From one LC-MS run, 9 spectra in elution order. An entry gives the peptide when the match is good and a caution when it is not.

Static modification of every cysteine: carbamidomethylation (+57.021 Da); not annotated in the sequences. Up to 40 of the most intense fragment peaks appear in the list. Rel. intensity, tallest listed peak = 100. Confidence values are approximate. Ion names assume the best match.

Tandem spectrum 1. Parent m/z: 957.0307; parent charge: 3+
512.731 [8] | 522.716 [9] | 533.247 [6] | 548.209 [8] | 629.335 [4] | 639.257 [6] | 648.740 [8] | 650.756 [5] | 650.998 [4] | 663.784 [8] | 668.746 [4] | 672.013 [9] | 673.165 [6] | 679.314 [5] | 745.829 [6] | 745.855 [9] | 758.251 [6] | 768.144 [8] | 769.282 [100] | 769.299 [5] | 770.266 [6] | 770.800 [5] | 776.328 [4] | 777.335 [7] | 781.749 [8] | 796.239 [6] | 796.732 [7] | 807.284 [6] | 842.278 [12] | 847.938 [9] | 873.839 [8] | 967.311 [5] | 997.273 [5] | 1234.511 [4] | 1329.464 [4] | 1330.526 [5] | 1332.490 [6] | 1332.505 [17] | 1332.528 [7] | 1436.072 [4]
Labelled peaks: -
ID: no peptide assigned

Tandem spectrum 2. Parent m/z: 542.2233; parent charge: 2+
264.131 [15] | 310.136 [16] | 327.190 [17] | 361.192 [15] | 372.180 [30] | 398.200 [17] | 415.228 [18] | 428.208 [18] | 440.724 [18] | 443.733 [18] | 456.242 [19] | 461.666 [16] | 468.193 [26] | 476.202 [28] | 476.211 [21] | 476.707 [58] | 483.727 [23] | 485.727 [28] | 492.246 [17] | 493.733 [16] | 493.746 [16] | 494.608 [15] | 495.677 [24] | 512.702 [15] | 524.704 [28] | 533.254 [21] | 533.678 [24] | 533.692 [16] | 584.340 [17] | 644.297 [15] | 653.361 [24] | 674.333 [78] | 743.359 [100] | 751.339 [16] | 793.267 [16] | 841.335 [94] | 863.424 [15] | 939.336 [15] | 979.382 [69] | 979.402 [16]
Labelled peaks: -
ID: unassigned

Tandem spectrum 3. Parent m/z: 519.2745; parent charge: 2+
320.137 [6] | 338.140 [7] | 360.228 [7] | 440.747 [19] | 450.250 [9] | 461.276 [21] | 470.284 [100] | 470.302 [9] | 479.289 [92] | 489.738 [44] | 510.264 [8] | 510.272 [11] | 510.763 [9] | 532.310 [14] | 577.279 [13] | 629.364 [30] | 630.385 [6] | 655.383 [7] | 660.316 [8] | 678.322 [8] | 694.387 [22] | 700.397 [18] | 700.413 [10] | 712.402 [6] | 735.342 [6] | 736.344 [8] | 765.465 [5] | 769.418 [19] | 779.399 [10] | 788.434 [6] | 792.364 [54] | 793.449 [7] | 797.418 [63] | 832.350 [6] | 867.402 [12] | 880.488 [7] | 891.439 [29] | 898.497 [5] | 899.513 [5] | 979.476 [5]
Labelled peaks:
* 461.276 = y4
* 360.228 = b3 +FVL
* 577.279 = b5 +CG
* 678.322 = b6 +T
* 792.364 = b7 +N
* 891.439 = b8 +V
* 660.316 = b6-H2O
* 510.272 = p-H2O++
* 510.763 = p-NH3++
ID: FVLCGTNVK (40%)

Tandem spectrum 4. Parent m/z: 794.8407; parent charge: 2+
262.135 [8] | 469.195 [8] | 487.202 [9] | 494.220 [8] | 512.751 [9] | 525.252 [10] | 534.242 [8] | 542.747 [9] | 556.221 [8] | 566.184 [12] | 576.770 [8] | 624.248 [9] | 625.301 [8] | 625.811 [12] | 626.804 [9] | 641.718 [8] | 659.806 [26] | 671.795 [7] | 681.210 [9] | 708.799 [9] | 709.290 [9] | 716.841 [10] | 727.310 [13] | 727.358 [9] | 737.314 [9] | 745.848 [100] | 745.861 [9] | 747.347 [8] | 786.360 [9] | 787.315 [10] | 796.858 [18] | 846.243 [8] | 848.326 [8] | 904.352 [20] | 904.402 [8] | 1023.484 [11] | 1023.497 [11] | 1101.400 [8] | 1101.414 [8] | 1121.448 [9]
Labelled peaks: -
ID: no peptide assigned

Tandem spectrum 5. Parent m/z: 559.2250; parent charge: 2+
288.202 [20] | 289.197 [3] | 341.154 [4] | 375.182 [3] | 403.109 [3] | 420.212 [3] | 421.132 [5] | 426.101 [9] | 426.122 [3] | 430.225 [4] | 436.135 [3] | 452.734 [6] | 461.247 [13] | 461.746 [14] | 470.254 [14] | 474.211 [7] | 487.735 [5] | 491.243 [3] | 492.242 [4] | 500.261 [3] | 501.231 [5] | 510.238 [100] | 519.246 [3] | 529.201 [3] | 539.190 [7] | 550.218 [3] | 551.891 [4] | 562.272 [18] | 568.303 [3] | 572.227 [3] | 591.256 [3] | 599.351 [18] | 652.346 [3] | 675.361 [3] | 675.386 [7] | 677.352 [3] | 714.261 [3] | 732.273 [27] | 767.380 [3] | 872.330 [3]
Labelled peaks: -
ID: unidentified

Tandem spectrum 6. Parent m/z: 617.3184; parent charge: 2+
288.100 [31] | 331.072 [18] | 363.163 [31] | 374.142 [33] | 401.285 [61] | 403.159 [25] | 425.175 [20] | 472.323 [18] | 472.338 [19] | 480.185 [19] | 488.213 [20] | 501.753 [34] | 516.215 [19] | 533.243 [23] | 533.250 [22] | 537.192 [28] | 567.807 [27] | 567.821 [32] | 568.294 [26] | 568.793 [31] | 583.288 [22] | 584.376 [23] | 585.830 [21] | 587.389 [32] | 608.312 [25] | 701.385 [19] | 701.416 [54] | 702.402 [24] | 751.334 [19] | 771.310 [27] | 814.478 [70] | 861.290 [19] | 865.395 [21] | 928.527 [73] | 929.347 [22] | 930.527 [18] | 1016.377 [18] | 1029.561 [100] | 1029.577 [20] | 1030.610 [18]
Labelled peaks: -
ID: unassigned

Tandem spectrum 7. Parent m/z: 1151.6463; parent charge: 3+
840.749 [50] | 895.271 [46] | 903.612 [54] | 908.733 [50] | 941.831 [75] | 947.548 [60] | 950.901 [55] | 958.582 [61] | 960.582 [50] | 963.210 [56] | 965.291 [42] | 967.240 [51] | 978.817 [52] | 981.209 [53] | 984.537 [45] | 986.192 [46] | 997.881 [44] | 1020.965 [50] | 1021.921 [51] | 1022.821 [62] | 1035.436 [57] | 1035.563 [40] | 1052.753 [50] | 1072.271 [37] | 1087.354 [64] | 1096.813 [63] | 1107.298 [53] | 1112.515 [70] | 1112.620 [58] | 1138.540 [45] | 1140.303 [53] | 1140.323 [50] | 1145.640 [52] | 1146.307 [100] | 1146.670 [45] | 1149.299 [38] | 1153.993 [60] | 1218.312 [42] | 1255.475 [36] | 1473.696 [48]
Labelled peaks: -
ID: unassigned

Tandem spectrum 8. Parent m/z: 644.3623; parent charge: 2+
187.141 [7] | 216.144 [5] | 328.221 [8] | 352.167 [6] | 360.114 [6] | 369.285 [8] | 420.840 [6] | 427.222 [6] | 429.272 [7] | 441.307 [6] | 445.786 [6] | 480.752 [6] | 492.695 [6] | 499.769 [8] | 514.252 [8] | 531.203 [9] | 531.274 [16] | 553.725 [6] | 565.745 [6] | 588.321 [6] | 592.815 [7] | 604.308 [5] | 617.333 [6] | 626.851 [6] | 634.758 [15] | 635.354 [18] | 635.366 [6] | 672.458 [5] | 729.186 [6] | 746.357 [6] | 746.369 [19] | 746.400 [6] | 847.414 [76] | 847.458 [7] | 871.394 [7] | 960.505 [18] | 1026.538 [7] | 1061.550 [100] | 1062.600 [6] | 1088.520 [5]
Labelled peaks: -
ID: unidentified

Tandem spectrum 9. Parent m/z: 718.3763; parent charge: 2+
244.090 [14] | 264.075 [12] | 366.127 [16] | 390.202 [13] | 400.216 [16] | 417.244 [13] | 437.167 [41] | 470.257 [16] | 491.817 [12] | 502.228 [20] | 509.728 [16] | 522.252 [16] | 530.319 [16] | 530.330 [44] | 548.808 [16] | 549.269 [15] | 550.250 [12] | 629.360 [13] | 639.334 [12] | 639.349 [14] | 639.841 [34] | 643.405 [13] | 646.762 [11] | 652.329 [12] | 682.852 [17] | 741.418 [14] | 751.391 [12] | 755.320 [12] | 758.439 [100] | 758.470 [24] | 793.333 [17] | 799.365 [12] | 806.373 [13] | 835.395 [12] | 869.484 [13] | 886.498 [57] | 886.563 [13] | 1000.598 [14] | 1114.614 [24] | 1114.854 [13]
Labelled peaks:
* 417.244 = y4
* 530.330 = y5 +L
* 244.090 = b2 +QD
* 400.216 = y4-NH3
ID: QDKACRFLAAQK (40%)

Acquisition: The sample analysed here came from Homo sapiens. Conditions of this sample: strain: HEK293T; material: cell lysate; extract: TiO2 phosphopeptide enrichment. Enzymatic digestion was performed using trypsin.